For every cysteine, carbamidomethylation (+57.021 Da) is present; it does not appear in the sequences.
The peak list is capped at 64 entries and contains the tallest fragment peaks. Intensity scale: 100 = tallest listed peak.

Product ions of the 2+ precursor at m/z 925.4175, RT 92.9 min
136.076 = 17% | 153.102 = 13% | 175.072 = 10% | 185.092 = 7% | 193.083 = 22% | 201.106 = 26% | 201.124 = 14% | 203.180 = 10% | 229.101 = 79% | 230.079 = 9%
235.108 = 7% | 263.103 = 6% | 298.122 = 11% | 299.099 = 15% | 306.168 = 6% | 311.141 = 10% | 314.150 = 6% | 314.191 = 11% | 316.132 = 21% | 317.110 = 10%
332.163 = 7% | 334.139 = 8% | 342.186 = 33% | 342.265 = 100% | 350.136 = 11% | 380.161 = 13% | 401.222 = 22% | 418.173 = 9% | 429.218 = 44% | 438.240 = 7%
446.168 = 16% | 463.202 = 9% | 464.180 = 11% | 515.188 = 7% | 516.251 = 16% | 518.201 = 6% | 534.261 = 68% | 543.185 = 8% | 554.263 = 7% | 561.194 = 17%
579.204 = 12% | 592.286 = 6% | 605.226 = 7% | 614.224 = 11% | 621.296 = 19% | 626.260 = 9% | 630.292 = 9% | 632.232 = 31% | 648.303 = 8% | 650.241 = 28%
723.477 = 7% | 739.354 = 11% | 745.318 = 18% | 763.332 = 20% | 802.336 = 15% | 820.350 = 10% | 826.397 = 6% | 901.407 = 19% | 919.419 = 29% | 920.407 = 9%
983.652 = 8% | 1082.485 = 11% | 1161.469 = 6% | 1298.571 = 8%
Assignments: 136.076: Y immonium; 175.072: y2-H2O; 185.092: int(SP); 193.083: y2; 201.106: int(PM-CO); 201.124: int(IS); 229.101: int(PM); 230.079: b3; 235.108: int(SF); 263.103: int(FD); 298.122: int(SPM-H2O); 299.099: b4-H2O; 306.168: y3; 311.141: int(YF); 314.150: int(FSP-H2O); 316.132: int(SPM); 317.110: b4; 332.163: int(FSP); 334.139: int(FDA); 342.186: int(PMI); 350.136: int(SFD); 429.218: int(SPMI); 446.168: b5-H2O; 463.202: int(FSPM); 464.180: b5; 516.251: y5-H2O; 534.261: y5; 561.194: b6-H2O; 579.204: b6; 621.296: y6; 632.232: b7-H2O; 650.241: b7; 745.318: b8-H2O; 763.332: b8; 802.336: b9-H2O; 820.350: b9; 901.407: b10-H2O; 919.419: b10; 1082.485: b11; 1298.571: b13-H2O
Rank 1: DGGSFDAIGVYFSPMISS, 0.99
Molecular formula: C83H120N18O28S
Theoretical neutral mass: 1848.8240 Da
Error: -1.9 ppm
Observed mass: 1848.820 Da
Order taken from the database: D1-G3, P14-M15

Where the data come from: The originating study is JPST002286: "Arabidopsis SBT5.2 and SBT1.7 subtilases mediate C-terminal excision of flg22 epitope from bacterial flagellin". The sample: organism: Arabidopsis thaliana; strain: Columbia; material: submerged culture medium; genotype: wild type; medium: B5 liquid medium with 1% sucrose; extract: Lys-C/trypsin digest. Proteolysis: trypsin. How were the spectra acquired? On Q Exactive, using HCD.